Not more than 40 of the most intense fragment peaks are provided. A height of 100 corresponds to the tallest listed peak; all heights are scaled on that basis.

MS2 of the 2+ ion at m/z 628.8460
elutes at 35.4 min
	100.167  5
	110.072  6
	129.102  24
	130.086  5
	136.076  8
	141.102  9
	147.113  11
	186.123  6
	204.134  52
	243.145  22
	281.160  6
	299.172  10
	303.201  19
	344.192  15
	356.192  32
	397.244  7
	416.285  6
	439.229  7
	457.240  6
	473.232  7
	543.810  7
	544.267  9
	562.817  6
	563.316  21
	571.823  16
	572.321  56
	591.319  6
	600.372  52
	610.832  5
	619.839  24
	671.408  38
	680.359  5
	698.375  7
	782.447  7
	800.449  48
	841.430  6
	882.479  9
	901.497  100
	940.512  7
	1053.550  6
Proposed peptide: [+42.0106]-AK[+114.0429]TEAPSLVGK
How sure: 99%
Also possible: none found
Formula: C54H93N15O19; Monoisotopic mass: 1255.6772 Da; Precursor error: +0.2 ppm; Matched intensity: 79%; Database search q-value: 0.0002; Stretches of unproven order: P6-S7
Peaks accounted for: 901.497 y9 | 572.321 y10++ | 204.134 y2 | 600.372 y6 | 800.449 y8 | 671.408 y7 | 356.192 b2 | 619.839 parent-H2O++ | 129.102 y1-H2O | 563.316 y10-H2O++ | 303.201 y3 | 344.192 internal K[+114.0429]T | 147.113 y1 | 544.267 internal K[+114.0429]TEA | 439.229 b3-H2O | 397.244 internal PSLV | 473.232 internal K[+114.0429]TE | 186.123 y2-H2O | 457.240 b3 | 1053.550 b9 | 416.285 y4 | 130.086 y1-NH3

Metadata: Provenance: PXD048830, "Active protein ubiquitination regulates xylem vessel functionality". Sample origin: Arabidopsis thaliana. The digesting enzyme was trypsin. Run on Q Exactive Plus, fragmented with HCD.